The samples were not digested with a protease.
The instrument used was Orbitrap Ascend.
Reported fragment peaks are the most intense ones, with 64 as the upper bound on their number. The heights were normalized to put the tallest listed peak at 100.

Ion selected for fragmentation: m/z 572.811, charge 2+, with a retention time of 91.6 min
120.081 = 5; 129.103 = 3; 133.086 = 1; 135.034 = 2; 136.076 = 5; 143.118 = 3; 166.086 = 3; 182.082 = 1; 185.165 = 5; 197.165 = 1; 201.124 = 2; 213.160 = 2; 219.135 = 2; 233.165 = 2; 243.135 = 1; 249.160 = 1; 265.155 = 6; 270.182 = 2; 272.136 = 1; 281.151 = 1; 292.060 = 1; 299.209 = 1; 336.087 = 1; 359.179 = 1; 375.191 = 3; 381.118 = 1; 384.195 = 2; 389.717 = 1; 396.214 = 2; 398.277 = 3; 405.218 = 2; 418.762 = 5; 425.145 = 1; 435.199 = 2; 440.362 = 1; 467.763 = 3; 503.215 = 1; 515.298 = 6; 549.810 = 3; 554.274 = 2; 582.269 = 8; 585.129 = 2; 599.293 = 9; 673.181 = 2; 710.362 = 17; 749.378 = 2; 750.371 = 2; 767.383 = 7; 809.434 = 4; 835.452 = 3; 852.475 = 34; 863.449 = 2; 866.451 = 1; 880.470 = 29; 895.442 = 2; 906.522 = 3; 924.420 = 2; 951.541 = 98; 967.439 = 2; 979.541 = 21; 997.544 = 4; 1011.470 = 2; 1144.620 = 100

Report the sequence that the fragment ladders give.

Neutral precursor mass: 1143.607 Da, from m/z 572.811 at charge 2+.

Stepping through the b ions from the N-terminus, beginning from a proton (1.007):
b2 272.136: +271.129 = possibly D + R
b3 435.199: +163.063 = Y
b4 582.269: +147.070 = F
b5 710.362: +128.093 = K
b6 767.383: +57.021 = G
b7 880.470: +113.087 = L/I
b8 979.541: +99.071 = V
What remains between the final b ion and the whole peptide (MH+, less water)? 147.06 = F

Sequence with mass gaps: <gap 271.129>YFKGLVF. Any L could be I.

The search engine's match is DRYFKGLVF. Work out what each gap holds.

- DR: calculated 271.128, observed 271.129
Whole peptide: calculated 1143.608 Da, measured 1143.607.

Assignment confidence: secure, 99%
Interpreted peaks:
y1 166.086
y2 265.155
y8²⁺ 515.298
b2 272.136
b3 435.199
b4 582.269
b5 710.362
b6 767.383
b6²⁺ 384.195
b7 880.470
b8 979.541
b6-H2O 749.378
b6-H2O²⁺ 375.191
b7-NH3 863.449
a4 554.274
a7 852.475
a8 951.541
parent 1144.620
internal GLV 270.182
internal KGL 299.209
internal KGLV 398.277
immonium F 120.081
immonium Y 136.076